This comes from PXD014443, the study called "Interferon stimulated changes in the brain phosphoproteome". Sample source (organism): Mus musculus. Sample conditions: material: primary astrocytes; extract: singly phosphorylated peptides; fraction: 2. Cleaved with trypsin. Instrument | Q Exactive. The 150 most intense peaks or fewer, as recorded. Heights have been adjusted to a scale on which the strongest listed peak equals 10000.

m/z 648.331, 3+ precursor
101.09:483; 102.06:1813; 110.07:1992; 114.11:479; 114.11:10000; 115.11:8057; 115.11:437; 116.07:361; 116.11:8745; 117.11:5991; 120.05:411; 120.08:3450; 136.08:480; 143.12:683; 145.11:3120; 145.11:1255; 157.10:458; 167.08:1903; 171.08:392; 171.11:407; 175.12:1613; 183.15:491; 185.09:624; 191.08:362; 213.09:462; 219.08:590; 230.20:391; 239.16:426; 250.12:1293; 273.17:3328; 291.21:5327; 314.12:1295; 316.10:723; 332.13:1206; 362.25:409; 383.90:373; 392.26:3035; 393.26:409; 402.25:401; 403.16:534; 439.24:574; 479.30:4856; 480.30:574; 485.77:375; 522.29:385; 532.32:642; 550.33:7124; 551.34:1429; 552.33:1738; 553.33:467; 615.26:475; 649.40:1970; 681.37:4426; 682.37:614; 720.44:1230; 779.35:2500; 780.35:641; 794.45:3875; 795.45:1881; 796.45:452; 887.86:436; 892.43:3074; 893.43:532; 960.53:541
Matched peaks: 291.21 y1; 392.26 y2; 479.30 y3; 550.33 y4; 720.44 y6; 273.17 b1; 779.35 b5; 892.43 b6; 532.32 y4-H2O; 439.24 b3-H3PO4; 552.33 b4-H3PO4; 681.37 b5-H3PO4; 794.45 b6-H3PO4; 143.12 int. AV-CO; 157.10 int. PS-CO; 167.08 int. PS-H2O; 171.11 int. AV; 185.09 int. PS; 191.08 int. M[Oxidation]A-CO; 219.08 int. M[Oxidation]A; 314.12 int. PSM[Oxidation]-H2O; 332.13 int. PSM[Oxidation]; 403.16 int. PSM[Oxidation]A; 102.06 imm(E); 145.11 cleaved tag; 114.11 reporter ion; 114.11 reporter ion; 115.11 reporter ion; 115.11 reporter ion; 116.11 reporter ion; 117.11 reporter ion; 393.26 y2 iso1; 480.30 y3 iso1; 551.34 y4 iso1; 553.33 b4-H3PO4 iso1; 682.37 b5-H3PO4 iso1; 780.35 b5 iso1; 795.45 b6-H3PO4 iso1; 796.45 b6-H3PO4 iso2; 893.43 b6 iso1
Candidates, best first:
* [iTRAQ4plex]-QPS[Phospho]IELPSM[Oxidation]AVASTK[iTRAQ4plex] (confidence 99%)
PTMs: an iTRAQ 4-plex tag on the N-terminus, phosphorylation on S3, oxidation on M9 and an iTRAQ 4-plex tag on K15; Chemical formula: C75[13C]6H140N19[15N]2O29PS; Monoisotopic mass: 1941.9726 Da; Bonds covered: 8 of 14; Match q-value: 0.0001; Source protein: Lymphocyte-specific protein 1 (Lsp1, P19973); Precursor neutral mass: 1941.971 Da; Order not fixed by the main ion series: P2-E5, P7-M9, A10-V11